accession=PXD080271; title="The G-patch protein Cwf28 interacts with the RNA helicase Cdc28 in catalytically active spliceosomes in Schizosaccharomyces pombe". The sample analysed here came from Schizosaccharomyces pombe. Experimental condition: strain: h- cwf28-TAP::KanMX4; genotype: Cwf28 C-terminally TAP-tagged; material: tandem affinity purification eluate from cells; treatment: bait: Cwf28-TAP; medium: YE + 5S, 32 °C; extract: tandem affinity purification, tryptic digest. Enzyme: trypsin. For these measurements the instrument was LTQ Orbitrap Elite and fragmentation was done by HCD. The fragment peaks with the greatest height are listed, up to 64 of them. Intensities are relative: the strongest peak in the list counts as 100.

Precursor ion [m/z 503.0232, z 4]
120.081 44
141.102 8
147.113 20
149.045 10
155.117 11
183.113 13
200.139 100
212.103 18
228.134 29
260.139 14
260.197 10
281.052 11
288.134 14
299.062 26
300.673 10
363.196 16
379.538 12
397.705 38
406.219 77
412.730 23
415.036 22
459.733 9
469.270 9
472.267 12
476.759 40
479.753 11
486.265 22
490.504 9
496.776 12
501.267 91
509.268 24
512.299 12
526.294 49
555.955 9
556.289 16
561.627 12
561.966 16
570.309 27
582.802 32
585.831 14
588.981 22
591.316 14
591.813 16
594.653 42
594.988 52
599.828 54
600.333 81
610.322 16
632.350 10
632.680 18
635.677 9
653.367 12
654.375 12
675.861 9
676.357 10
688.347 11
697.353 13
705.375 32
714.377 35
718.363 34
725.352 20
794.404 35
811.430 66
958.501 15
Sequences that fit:
#1 NLVTHLHHVFPNVN[-17.0265]GSIK 70%
Neutral mass: 2008.064 Da
Matched peaks:
Imm-F 120.081
y(1) 147.113
a(2) 200.139
int(PN) 212.103
b(2) 228.134
y(2) 260.197
y(6)++ 300.673
y(8)-NH3++ 397.705
y(8)++ 406.219
b(8)++ 476.759
y(9)++ 479.753
y(5) 501.267
b(9)++ 526.294
y(15)+++ 561.627
y(15)+++ M+1 561.966
b(10)-NH3++ 591.316
b(10)-NH3++ M+1 591.813
y(16)+++ 594.653
y(16)+++ M+1 594.988
b(10)++ 599.828
y(6) 600.333
y(17)+++ 632.350
y(17)+++ M+1 632.680
y(7)-NH3 697.353
b(12)++ 705.375
y(7) 714.377
y(8)-NH3 794.404
y(8) 811.430
y(9) 958.501